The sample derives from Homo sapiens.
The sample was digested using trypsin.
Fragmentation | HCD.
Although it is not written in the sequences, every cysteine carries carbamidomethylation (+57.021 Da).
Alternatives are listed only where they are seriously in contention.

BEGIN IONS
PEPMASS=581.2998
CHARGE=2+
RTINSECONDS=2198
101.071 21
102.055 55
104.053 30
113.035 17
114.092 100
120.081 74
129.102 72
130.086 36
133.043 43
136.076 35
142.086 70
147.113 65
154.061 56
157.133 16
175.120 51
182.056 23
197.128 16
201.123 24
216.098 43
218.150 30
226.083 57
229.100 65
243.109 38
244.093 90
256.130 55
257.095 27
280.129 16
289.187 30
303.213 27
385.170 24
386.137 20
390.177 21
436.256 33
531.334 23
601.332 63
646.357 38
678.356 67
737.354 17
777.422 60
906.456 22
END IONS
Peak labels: y1 (147.113), y2 (218.150), y3 (289.187), y4 (436.256), y6 (678.356), y7 (777.422), b1 (142.086), b2 (256.130), b3 (385.170), y1-H2O (129.102), y1-NH3 (130.086), y2-NH3 (201.123), a1 (114.092), internal NE-CO (216.098), internal NE-H2O (226.083), internal NQ (243.109), internal NE (244.093), internal NQF (390.177), Q immonium (101.071), E immonium (102.055), F immonium (120.081)
Candidate: [Acetyl]-VNEVNQFAAK [99%]
Modifications: acetylation on the N-terminus; Chemical formula: C51H80N14O17; Monoisotopic mass: 1160.5826 Da; Precursor mass error: +2.1 ppm; Intensity explained: 64%; Bond coverage: 8 of 9; Protein match: Spectrin alpha chain, non-erythrocytic 1 (SPTAN1, Q13813); Protein positions: 205-214; Species: Homo sapiens; Observed mass: 1160.585 Da; Residues the ladder does not order: N5-Q6